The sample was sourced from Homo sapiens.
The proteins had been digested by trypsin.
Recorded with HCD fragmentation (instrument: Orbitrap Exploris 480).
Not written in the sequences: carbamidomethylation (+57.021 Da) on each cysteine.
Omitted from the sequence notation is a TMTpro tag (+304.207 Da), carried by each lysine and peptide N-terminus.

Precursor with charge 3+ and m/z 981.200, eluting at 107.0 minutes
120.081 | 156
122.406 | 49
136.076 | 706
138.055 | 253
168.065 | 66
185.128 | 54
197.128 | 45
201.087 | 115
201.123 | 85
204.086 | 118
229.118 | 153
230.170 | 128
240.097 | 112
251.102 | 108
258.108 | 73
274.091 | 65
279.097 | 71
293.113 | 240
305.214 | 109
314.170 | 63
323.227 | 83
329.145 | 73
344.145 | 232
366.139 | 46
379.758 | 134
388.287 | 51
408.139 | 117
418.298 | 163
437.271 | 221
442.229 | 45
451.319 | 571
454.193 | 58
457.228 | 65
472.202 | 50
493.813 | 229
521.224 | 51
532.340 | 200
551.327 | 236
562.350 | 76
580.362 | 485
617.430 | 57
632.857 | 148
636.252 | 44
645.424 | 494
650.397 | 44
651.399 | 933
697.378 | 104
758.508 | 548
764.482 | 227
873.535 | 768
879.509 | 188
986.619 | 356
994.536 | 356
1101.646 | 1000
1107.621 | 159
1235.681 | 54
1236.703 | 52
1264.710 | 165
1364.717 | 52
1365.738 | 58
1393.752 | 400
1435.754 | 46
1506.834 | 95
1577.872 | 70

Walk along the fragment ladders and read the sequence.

The neutral mass of the precursor (m/z 981.200, 3+) is 2940.578 Da.

From the C-terminus, the y series, with water plus one proton (19.018) as its origin:
y1 451.319: +432.301 = K(+304.21)
y2 580.362: +129.043 = E
y3 651.399: +71.037 = A
y4 764.482: +113.083 = L/I
y5 879.509: +115.027 = perhaps D
y6 994.536: +115.027 = D
y7 1107.621: +113.085 = L/I
y8 1235.681: +128.060 = Q
y9 1364.717: +129.036 = E
y10 1435.754: +71.037 = A
Remaining mass between the last y ion and MH+: 1505.83 = residues left unassigned

b series, N-terminal end first, starting from the mass of a proton (1.007):
b1 418.298: +417.291 = L/I with the terminal +304.21
b2 532.340: +114.042 = N
b3 645.424: +113.084 = L/I
b4 758.508: +113.084 = L/I
b5 873.535: +115.027 = D
b6 986.619: +113.084 = L/I
b7 1101.646: +115.027 = D
b8 1264.710: +163.064 = Y
b9 1393.752: +129.042 = E
b10 1506.834: +113.082 = L/I
b11 1577.872: +71.038 = A

So far the sequence reads LNLLDLDYELAEQLD<gap 115.027>LAEK, with masses in place of the unread parts. L is written for L/I.

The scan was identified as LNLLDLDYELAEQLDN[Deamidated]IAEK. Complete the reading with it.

The gap of 115.027 is N[Deamidated], calculated 115.027.
Its calculated mass is 2940.583 Da, and the precursor gives 2940.578.

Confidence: 0.99
Peaks accounted for:
136.076	Imm-Y
185.128	internal-LA
201.087	internal-AE
201.123	internal-LD-CO
229.118	internal-LD
240.097	internal-EQ-H2O
251.102	internal-DY-CO
258.108	internal-EQ
279.097	internal-DY
293.113	internal-YE
305.214	whole tag
314.170	internal-ELA
329.145	internal-AEQ
344.145	internal-DLD
408.139	internal-DYE
418.298	b1
442.229	internal-LAEQ
451.319	y1
457.228	internal-LDLD
472.202	internal-QLDN[Deamidated]
521.224	internal-LDYE
532.340	b2
562.350	y2-H2O
580.362	y2
617.430	a3
645.424	b3
651.399	y3
758.508	b4
764.482	y4
873.535	b5
879.509	y5
986.619	b6
994.536	y6
1101.646	b7
1107.621	y7
1235.681	y8
1264.710	b8
1364.717	y9
1393.752	b9
1435.754	y10
1506.834	b10
1577.872	b11